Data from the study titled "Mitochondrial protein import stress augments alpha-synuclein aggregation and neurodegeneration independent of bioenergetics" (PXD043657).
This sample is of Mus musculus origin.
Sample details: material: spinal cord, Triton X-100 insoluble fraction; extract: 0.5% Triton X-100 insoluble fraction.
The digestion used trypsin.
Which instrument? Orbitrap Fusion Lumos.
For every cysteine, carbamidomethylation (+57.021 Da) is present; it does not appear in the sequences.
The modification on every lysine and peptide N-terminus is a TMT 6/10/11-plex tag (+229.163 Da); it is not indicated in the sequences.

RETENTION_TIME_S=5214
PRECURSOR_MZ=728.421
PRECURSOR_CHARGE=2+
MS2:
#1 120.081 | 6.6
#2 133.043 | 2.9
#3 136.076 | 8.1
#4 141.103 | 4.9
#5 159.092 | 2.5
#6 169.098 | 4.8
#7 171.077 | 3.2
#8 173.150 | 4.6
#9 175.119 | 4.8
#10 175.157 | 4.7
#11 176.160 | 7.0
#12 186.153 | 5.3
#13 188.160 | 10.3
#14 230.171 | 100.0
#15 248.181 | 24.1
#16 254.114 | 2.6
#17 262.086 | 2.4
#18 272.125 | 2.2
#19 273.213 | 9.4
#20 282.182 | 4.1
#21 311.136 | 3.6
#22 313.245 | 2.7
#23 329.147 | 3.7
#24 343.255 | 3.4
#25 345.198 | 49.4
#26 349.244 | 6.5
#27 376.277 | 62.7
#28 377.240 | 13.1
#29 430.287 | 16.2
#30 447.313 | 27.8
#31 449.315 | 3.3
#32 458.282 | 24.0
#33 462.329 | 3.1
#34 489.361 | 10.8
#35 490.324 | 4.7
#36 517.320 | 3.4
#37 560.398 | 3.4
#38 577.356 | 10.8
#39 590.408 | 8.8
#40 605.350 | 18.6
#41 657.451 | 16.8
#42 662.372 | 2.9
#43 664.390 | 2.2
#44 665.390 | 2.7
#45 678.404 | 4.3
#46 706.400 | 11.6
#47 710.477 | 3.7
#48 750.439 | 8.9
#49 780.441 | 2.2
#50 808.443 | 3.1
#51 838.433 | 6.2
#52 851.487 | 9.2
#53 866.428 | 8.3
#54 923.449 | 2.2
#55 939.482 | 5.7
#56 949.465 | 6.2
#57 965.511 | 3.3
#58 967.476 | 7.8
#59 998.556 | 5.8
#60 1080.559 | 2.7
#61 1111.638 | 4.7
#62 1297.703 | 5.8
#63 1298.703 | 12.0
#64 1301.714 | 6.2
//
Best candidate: DLFTCTIK, firm
Mods: only the fixed ones
Theoretical neutral mass: 1454.8209 Da
Bond coverage: 7 of 7
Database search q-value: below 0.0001
From protein: Cullin-associated NEDD8-dissociated protein 1 (Cand1, Q6ZQ38)
Location: 567-574
Taxon: Mus musculus
Precursor neutral mass: 1454.827 Da
Residues whose order the peaks leave open: none
Assignments:
376.277 → y1
489.361 → y2
590.408 → y3
750.439 → y4
851.487 → y5
998.556 → y6
1111.638 → y7
345.198 → b1
458.282 → b2
605.350 → b3
706.400 → b4
866.428 → b5
967.476 → b6
1080.559 → b7
949.465 → b6-H2O
430.287 → a2
577.356 → a3
678.404 → a4
838.433 → a5
939.482 → a6
262.086 → int(TC)
120.081 → imm(F)
133.043 → imm(C(cam))
230.171 → tag ion